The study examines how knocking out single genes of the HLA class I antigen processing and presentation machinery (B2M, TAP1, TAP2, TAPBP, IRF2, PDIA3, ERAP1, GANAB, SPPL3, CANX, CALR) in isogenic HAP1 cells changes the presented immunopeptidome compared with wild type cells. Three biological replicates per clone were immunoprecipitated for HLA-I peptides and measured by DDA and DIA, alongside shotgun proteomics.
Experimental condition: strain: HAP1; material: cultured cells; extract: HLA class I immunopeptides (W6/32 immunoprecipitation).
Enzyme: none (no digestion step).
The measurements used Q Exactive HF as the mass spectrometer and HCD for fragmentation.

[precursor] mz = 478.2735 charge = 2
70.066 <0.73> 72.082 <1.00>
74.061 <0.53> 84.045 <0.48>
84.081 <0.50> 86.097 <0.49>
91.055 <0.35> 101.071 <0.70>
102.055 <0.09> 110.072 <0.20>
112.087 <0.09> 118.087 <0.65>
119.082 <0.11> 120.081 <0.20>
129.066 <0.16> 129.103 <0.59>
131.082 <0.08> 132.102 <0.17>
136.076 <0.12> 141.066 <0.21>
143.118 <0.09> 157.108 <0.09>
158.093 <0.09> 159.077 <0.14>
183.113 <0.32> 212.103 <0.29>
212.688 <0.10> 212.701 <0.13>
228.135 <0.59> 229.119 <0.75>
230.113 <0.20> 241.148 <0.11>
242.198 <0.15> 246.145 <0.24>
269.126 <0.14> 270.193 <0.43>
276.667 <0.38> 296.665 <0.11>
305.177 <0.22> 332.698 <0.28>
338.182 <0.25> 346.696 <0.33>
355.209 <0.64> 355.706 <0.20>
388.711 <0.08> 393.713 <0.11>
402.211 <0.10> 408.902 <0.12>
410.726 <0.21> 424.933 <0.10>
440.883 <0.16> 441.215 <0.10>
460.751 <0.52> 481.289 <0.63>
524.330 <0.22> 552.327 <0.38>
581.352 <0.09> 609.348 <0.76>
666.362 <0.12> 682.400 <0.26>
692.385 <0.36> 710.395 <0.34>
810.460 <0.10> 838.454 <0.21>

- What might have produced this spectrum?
  RLPNAGTQV 0.99

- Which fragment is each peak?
  - 118.087: y1
- 246.145: y2
- 270.193: b2
- 481.289: b4
- 241.148: b4^2
- 552.327: b5
- 276.667: b5^2
- 609.348: b6
- 305.177: b6^2
- 710.395: b7
- 838.454: b8
- 228.135: y2-H2O
- 229.119: y2-NH3
- 296.665: b6-NH3^2
- 692.385: b7-H2O
- 346.696: b7-H2O^2
- 410.726: b8-H2O^2
- 242.198: a2
- 524.330: a5
- 581.352: a6
- 682.400: a7
- 810.460: a8
- 129.066: internal AG
- 131.082: internal GT-CO
- 141.066: internal GT-H2O
- 159.077: internal GT
- 212.103: internal PN
- 230.113: internal TQ
- 70.066: Imm-P
- 72.082: Imm-V
- 74.061: Imm-T
- 84.045: Imm-Q-NH3
- 86.097: Imm-L/I
- 101.071: Imm-Q
- 112.087: Imm-R-NH3

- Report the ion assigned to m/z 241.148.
  At m/z 241.148 the ion is b4^2, which denotes the first 4 residues (RLPN), charge 2+.